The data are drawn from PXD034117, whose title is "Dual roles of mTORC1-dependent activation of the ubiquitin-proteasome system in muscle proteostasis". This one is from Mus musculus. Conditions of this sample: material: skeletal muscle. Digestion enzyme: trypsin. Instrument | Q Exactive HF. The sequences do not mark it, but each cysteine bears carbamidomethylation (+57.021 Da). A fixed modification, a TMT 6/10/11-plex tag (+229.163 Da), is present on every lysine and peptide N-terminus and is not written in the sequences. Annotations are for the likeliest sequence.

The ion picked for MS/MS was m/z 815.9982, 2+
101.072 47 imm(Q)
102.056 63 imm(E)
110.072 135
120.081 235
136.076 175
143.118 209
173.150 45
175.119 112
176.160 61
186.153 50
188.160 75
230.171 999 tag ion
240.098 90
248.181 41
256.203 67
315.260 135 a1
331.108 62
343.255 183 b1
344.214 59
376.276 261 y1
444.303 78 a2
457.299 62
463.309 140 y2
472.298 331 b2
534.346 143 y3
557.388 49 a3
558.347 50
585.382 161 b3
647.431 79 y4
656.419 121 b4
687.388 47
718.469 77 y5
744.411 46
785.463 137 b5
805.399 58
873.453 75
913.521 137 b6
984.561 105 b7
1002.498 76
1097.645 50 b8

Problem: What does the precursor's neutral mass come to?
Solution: 1629.982 Da; that is (m/z − 1.00728) times 2.

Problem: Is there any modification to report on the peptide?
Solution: No.

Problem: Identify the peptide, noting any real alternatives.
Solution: LELAEQALASK (0.99)

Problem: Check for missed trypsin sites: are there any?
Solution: Count: 0.